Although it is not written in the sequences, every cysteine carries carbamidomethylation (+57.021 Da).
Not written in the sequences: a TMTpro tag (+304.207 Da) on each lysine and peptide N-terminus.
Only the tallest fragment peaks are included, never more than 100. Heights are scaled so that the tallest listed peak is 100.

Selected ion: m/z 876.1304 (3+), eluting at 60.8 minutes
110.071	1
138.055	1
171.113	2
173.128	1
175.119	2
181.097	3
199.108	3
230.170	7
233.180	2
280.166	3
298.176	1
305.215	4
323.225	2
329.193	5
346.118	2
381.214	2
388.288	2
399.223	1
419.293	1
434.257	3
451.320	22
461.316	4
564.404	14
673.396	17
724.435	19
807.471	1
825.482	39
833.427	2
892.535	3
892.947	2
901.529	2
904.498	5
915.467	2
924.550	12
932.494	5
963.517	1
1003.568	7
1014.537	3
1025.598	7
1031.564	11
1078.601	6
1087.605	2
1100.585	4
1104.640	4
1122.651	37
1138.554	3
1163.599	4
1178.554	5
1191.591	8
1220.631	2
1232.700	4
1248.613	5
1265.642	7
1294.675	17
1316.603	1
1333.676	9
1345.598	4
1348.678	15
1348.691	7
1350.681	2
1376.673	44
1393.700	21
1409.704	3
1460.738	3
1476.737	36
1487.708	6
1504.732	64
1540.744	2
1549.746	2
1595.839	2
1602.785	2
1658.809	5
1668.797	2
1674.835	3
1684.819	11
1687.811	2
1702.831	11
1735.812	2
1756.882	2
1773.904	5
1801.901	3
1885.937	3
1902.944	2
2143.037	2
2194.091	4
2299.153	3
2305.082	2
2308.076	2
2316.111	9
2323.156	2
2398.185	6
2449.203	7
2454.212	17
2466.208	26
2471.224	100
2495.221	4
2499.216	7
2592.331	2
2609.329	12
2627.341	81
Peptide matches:
* RPDCVVCGQQPTVTCLK	confident
Modified residues: only the fixed ones
Theoretical neutral mass: 2625.3686 Da
Precursor mass error: +0.3 ppm
Intensity explained: 51%
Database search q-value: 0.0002
Source protein: Adenylyltransferase and sulfurtransferase MOCS3 (Mocs3, A0ABK0L1R3)
Position in protein: 386-402
Organism: Rattus norvegicus
Precursor neutral mass: 2625.369 Da
Order taken from the database: P2-D3
Peak assignments: 171.113 is int. PT-CO, 181.097 is int. PT-H2O, 199.108 is int. PT, 280.166 is int. PTV-H2O, 298.176 is int. PTV, 305.215 is cleaved tag, 346.118 is int. CGQ, 399.223 is int. PTVT, 451.320 is y1+, 461.316 is b1+, 564.404 is y2+, 673.396 is b3+, 724.435 is y3+, 807.471 is y4-H2O+, 825.482 is y4+, 833.427 is b4+, 892.947 is b13-NH3++, 904.498 is a5+, 915.467 is b5-NH3+, 924.550 is y5+, 932.494 is b5+, 1003.568 is a6+, 1014.537 is b6-NH3+, 1025.598 is y6+, 1031.564 is b6+, 1104.640 is y7-H2O+, 1122.651 is y7+, 1163.599 is a7+, 1191.591 is b7+, 1232.700 is y8-H2O+, 1248.613 is b8+, 1348.678 is a9+, 1376.673 is b9+, 1476.737 is a10+, 1487.708 is b10-NH3+, 1504.732 is b10+, 1674.835 is a12+, 1684.819 is b12-H2O+, 1702.831 is b12+, 1773.904 is a13+, 1801.901 is b13+, 1885.937 is b14-NH3+, 1902.944 is b14+

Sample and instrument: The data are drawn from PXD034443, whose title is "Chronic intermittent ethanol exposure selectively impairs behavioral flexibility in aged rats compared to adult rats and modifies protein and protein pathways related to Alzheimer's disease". Sample species: Rattus norvegicus. Sample details: material: hippocampus; time: young adult (8 weeks old at start); tmt mix: ethanol gavage and water gavage rats; fraction: 6. Proteolytic enzyme: trypsin. Acquisition instrument: Q Exactive HF.